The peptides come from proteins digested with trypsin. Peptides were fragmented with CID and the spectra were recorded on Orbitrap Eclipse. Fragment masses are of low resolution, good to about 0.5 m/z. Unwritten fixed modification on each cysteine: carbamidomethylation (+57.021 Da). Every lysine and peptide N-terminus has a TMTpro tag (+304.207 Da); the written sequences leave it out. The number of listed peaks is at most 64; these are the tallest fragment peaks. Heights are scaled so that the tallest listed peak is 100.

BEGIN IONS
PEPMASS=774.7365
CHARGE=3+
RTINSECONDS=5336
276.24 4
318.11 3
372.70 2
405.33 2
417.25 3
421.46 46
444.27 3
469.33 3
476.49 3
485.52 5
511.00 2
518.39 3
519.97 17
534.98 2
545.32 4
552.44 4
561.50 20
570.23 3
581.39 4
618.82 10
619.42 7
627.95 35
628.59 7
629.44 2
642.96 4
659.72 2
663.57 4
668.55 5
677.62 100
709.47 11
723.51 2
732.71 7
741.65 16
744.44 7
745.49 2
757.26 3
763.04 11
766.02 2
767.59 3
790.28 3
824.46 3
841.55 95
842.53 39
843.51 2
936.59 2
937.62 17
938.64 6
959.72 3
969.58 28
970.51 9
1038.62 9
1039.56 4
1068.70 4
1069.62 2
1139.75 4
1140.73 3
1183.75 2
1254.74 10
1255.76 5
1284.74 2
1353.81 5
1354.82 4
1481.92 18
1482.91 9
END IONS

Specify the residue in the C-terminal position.
Arginine (R)

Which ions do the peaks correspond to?
* 276.24 = y2 +TR
* 405.33 = y3 +E
* 518.39 = y4 +L
* 744.44 = y6 +PE
* 841.55 = y7 +P
* 421.46 = y7++
* 969.58 = y8 +Q
* 485.52 = y8++
* 1068.70 = y9 +V
* 534.98 = y9++
* 1183.75 = y10 +D
* 1284.74 = y11 +T
* 642.96 = y11++
* 581.39 = b2 +FE
* 767.59 = b3 +W
* 937.62 = b5 +GL
* 1038.62 = b6 +T
* 519.97 = b6++
* 1139.75 = b7 +T
* 1254.74 = b8 +D
* 627.95 = b8++
* 1353.81 = b9 +V
* 677.62 = b9++
* 1481.92 = b10 +Q
* 741.65 = b10++
* 959.72 = b14++
* 618.82 = b8-H2O++
* 668.55 = b9-H2O++
* 745.49 = y6 13C
* 842.53 = y7 13C
* 938.64 = b5 13C
* 970.51 = y8 13C
* 1039.56 = b6 13C
* 1069.62 = y9 13C
* 1140.73 = b7 13C
* 1255.76 = b8 13C
* 1354.82 = b9 13C
* 1482.91 = b10 13C

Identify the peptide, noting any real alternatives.
FEWGLTTDVQPPELETR, probability 0.99

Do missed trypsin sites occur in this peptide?
Zero missed sites.

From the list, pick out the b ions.
b2, b3, b5, b6, b7, b8, b9, b10 and b14.